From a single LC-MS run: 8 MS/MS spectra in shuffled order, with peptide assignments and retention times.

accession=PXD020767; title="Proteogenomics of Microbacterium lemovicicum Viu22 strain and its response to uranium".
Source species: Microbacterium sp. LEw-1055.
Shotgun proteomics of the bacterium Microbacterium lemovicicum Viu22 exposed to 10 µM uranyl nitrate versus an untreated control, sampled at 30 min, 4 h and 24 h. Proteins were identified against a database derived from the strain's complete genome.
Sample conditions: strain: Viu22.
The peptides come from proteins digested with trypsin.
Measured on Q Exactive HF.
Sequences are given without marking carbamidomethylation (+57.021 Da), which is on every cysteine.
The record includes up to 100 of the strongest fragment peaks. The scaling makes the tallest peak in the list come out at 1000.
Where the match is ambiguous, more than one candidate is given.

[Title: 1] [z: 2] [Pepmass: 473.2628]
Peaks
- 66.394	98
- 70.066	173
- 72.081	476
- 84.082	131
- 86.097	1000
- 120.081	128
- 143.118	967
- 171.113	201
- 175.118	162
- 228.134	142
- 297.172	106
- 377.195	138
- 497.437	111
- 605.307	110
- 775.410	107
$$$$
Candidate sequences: {"GLGLLDMAR": "99%"}
Identified fragments: 86.10 immonium L/I; 143.12 a2; 171.11 b2; 175.12 y1; 228.13 b3; 377.20 y3; 605.31 y5; 775.41 y7
RT (min): 77.0

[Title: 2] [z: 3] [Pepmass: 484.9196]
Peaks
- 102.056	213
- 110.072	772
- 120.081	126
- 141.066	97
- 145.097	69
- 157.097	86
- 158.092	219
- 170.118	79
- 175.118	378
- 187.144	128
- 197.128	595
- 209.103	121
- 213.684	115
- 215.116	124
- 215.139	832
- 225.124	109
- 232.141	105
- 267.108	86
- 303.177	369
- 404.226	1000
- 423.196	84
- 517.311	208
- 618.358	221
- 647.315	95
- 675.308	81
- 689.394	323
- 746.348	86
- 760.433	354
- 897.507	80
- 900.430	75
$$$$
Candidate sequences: {"ELSPEHAATLTAGR": "99%"}
Identified fragments: 404.23 y4; 215.14 a2; 110.07 immonium H; 175.12 y1; 303.18 y3; 760.43 y8; 689.39 y7; 618.36 y6; 158.09 y1-17; 102.06 a1; 517.31 y5; 215.12 y2-17; 209.10 int HA; 225.12 b2-18; 232.14 y2; 267.11 int EH; 746.35 b7-18; 675.31 b6-18
RT (min): 34.7

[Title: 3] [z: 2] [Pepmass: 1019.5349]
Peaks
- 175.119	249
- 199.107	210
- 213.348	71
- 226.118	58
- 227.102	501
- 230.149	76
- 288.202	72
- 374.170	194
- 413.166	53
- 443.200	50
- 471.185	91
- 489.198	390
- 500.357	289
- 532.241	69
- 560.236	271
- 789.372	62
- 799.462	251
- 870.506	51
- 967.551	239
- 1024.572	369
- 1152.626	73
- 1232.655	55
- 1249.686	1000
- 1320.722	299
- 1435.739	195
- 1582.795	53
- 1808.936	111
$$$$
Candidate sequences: {"TKPEFDAPQGPAPSDLVIR": "99%"}
Identified fragments: 1249.69 y12; 227.10 int PE; 489.20 int PEFD; 1024.57 y10; 1320.72 y13; 500.36 y4; 560.24 int PEFDA; 799.46 y7; 175.12 y1; 967.55 y9; 199.11 int PE-28; 1435.74 y14; 374.17 int PEF; 1808.94 y17; 230.15 b2; 1152.63 y11; 288.20 y2; 789.37 b7; 226.12 int PQ; 1232.66 y12-17; 1582.80 y15; 870.51 y8
RT (min): 65.8

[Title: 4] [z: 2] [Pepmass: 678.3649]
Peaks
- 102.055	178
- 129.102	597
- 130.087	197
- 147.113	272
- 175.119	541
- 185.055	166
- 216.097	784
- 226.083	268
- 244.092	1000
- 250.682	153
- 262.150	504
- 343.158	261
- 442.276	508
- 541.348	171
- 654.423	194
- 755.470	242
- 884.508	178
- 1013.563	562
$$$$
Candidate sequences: {"NEVEETIVPVAR": "99%"}
Identified fragments: 244.09 b2; 216.10 a2; 1013.56 y9; 175.12 y1; 442.28 y4; 226.08 b2-18; 343.16 b3; 755.47 y7; 654.42 y6; 102.06 immonium E; 884.51 y8; 541.35 y5
RT (min): 55.6

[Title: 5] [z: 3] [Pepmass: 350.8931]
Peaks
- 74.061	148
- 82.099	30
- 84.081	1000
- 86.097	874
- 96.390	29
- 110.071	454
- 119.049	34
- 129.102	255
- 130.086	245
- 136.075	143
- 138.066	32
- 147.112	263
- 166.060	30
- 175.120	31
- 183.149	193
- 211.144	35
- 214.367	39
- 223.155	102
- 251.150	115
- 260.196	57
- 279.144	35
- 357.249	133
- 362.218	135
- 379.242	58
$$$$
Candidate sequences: {"KIHITTPIK": "95%"}
Identified fragments: 84.08 immonium K-17; 86.10 immonium L/I; 110.07 immonium H; 147.11 y1; 129.10 y1-18; 130.09 y1-17; 183.15 int PI-28; 74.06 y1^2; 362.22 b3-17; 357.25 y3; 251.15 int IH; 223.16 int IH-28; 379.24 b3; 260.20 y2; 211.14 int PI
RT (min): 23.2

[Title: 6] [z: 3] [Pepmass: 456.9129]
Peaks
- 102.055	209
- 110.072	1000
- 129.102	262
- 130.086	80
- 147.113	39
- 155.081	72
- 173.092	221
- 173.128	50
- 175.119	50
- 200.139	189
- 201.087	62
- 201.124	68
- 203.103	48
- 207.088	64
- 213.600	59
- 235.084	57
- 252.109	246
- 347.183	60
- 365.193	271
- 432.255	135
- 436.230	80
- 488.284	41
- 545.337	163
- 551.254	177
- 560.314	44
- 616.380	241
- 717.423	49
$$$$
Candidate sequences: {"HNIADTTALREK": "99%"}
Identified fragments: 110.07 immonium H; 365.19 b3; 129.10 y1-18; 252.11 b2; 616.38 y5; 173.09 int TA; 102.06 immonium E; 551.25 b5; 545.34 y4; 432.26 y3; 130.09 y1-17; 436.23 b4; 155.08 int TA-18; 347.18 b3-18; 235.08 b2-17; 717.42 y6; 203.10 int TT; 147.11 y1
RT (min): 19.2

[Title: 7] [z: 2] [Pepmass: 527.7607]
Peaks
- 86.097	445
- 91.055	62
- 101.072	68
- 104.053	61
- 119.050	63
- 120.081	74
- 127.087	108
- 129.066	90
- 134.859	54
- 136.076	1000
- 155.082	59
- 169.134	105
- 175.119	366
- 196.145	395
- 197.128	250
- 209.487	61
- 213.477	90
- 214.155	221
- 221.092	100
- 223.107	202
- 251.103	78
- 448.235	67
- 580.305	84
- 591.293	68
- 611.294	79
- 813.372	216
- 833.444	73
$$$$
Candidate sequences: {"QIAMYLCR": "95%"}
Identified fragments: 136.08 immonium Y; 86.10 immonium L/I; 175.12 y1; 214.16 a2; 813.37 y6; 611.29 y4; 101.07 a1; 448.24 y3; 104.05 immonium M
RT (min): 53.6

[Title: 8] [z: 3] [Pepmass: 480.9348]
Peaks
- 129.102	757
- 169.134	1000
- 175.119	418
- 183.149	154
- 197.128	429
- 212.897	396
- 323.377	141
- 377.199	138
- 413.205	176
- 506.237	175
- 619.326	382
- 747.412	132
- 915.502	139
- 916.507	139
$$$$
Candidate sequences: {"LPVTDPAKLEAMR": "99%"}
Identified fragments: 175.12 y1; 619.33 y5; 413.21 int PVTD; 506.24 y4; 183.15 a2; 916.51 y8+i; 915.50 y8; 377.20 y3; 747.41 y6
RT (min): 55.9